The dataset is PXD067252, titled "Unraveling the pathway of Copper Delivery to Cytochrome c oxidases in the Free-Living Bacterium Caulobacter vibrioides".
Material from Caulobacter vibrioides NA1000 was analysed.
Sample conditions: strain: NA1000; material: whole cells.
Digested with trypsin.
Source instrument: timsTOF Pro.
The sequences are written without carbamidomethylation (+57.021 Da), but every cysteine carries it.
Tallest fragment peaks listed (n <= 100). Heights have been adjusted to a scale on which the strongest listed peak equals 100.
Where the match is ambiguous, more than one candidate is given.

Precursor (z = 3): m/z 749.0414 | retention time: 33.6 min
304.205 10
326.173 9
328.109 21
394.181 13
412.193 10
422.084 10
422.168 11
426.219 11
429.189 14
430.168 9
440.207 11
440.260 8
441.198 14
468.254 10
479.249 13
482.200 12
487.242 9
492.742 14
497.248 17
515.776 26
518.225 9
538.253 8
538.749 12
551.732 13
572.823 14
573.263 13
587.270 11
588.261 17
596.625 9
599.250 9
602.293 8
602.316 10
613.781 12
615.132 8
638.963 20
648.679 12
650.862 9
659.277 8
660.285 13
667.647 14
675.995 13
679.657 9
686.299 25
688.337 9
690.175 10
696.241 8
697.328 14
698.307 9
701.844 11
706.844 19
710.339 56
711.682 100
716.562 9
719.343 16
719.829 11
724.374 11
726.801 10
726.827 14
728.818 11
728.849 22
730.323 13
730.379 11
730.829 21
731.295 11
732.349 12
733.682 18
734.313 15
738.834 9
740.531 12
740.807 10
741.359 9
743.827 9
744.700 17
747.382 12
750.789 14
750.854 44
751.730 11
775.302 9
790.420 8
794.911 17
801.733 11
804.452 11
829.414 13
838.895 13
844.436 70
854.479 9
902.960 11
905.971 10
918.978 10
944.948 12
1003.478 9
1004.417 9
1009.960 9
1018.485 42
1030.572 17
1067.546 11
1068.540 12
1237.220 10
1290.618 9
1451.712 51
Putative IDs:
#1 LPDDFAGACGVIGKPYSGHGVK - 90%
Modifications: only the fixed ones; Error: +1.2 ppm; Intensity explained: 12%; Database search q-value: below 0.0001; Source protein: Two-component receiver domain protein LovR (lovR, A0A0H3C6F4); Organism: Caulobacter vibrioides; Measured neutral mass: 2244.102 Da; Stretches of unproven order: L1-D3, A6-G10, V11-K14, Y16-G18, H19-K22
Fragment matches:
y4 440.26
y7 747.38
y8 844.44
y17++ 829.41
y18++ 902.96
b3 326.17
b4 441.20
b5 588.26
b10 1004.42
b7-H2O 698.31
b15-NH3++ 741.36